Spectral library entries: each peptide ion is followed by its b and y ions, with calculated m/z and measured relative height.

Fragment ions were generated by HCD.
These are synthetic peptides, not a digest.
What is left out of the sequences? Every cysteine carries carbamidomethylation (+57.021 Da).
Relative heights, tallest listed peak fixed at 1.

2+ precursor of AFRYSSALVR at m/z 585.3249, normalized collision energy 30
	175.119[1.000] "y1"
	219.113[0.091] "b2"
	375.214[0.086] "b3"
	476.272[0.066] "y8^2"
	632.373[0.298] "y6"
	783.378[0.215] "b7"
	795.436[0.534] "y7"
	896.462[0.546] "b8"
	995.531[0.429] "b9"

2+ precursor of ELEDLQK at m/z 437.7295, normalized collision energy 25
	147.113[0.345] "y1"
	243.134[0.101] "b2"
	275.171[0.251] "y2"
	316.666[0.056] "y5^2"
	372.177[0.005] "b3"
	373.208[0.073] "y6^2"
	388.255[0.273] "y3"
	503.282[0.853] "y4"
	632.325[1.000] "y5"
	745.409[0.055] "y6"

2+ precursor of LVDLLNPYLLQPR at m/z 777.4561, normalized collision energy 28
	175.119[0.132] "y1"
	213.160[0.220] "b2"
	272.172[0.218] "y2"
	328.187[0.508] "b3"
	400.230[0.128] "y3"
	441.271[0.319] "b4"
	554.355[0.129] "b5"
	626.398[0.103] "y5"
	886.515[1.000] "y7"
	1000.557[0.692] "y8"
	1113.641[0.242] "y9"
	1341.753[0.132] "y11"

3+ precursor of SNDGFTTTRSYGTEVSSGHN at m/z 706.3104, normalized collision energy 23
	133.061[0.014] "y1"
	202.082[0.303] "b2"
	251.106[0.011] "y5^2"
	270.120[0.028] "y2"
	300.640[0.013] "y6^2"
	317.109[0.199] "b3"
	327.141[0.038] "y3"
	365.162[0.007] "y7^2"
	374.131[0.068] "b4"
	414.173[0.078] "y4"
	415.686[0.025] "y8^2"
	490.725[0.010] "b9^2"
	501.205[0.298] "y5"
	521.199[0.092] "b5"
	525.728[0.022] "y10^2"
	534.241[0.014] "b10^2"
	600.274[0.208] "y6"
	615.773[0.020] "b11^2"
	622.247[0.021] "b6"
	644.284[0.020] "b12^2"
	647.295[0.064] "y12^2"
	694.807[0.026] "b13^2"
	697.818[0.163] "y13^2"
	723.294[0.012] "b7"
	729.316[0.105] "y7"
	748.342[0.380] "y14^2"
	759.329[0.053] "b14^2"
	798.866[1.000] "y15^2"
	808.863[0.031] "b15^2"
	830.364[0.053] "y8"
	852.379[0.012] "b16^2"
	872.400[0.252] "y16^2"
	887.385[0.199] "y9"
	900.911[0.540] "y17^2"
	958.424[0.673] "y18^2"
	980.443[0.017] "b9"
	992.935[0.010] "b19^2"
	1015.446[0.016] "y19^2"
	1050.449[0.043] "y10"
	1067.475[0.030] "b10"
	1137.481[0.034] "y11"
	1230.539[0.024] "b11"
	1287.560[0.010] "b12"

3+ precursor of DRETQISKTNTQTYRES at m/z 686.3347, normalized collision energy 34
	106.050[0.027] "y1"
	235.092[0.012] "y2"
	251.616[0.011] "b4^2"
	272.135[0.081] "b2"
	315.646[0.118] "b5^2"
	372.188[0.017] "b6^2"
	391.194[0.149] "y3"
	401.178[0.074] "b3"
	415.704[0.102] "b7^2"
	479.751[0.033] "b8^2"
	502.226[0.173] "b4"
	530.275[0.415] "b9^2"
	554.257[0.322] "y4"
	587.297[0.154] "b10^2"
	614.302[0.189] "y10^2"
	630.284[1.000] "b5"
	637.820[0.070] "b11^2"
	655.305[0.792] "y5"
	657.818[0.111] "y11^2"
	701.850[0.040] "b12^2"
	714.360[0.034] "y12^2"
	743.368[0.810] "b6"
	752.374[0.028] "b13^2"
	783.363[0.572] "y6"
	828.913[0.021] "y14^2"
	830.400[0.659] "b7"
	884.411[0.622] "y7"
	893.434[0.037] "y15^2"
	958.495[0.338] "b8"
	976.477[0.020] "b16^2"
	998.454[0.643] "y8"
	1059.543[0.027] "b9"
	1099.501[0.677] "y9"
	1173.586[0.024] "b10"
	1227.596[0.090] "y10"
	1314.628[0.110] "y11"
	1427.713[0.012] "y12"

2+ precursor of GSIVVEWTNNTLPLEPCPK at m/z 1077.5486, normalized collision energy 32
	147.113[0.013] "y1"
	244.166[0.240] "y2"
	258.145[0.174] "b3"
	357.213[0.247] "b4"
	404.196[0.056] "y3"
	456.282[0.061] "b5"
	501.249[0.757] "y4"
	585.324[0.044] "b6"
	630.292[0.100] "y5"
	743.376[0.030] "y6"
	771.404[0.031] "b7"
	840.428[1.000] "y7"
	872.451[0.015] "b8"
	953.512[0.127] "y8"
	986.494[0.006] "b9"
	1054.560[0.091] "y9"
	1168.603[0.061] "y10"
	1201.585[0.007] "b11"
	1282.646[0.101] "y11"
	1383.694[0.160] "y12"
	1569.773[0.093] "y13"
	1698.816[0.068] "y14"
	1797.884[0.029] "y15"

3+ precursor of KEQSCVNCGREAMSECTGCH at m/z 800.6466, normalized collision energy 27
	156.077[1.000] "y1"
	316.107[0.121] "y2"
	373.129[0.184] "y3"
	474.177[0.155] "y4"
	634.207[0.113] "y5"
	674.790[0.104] "b11^2"
	819.345[0.122] "b14^2"
	834.803[0.274] "y14^2"
	883.866[0.138] "b15^2"
	884.337[0.172] "y15^2"
	964.352[0.302] "y16^2"
	1007.868[0.521] "y17^2"
	1042.916[0.162] "b18^2"
	1071.898[0.434] "y18^2"
	1122.932[0.383] "b19^2"
	1136.419[0.662] "y19^2"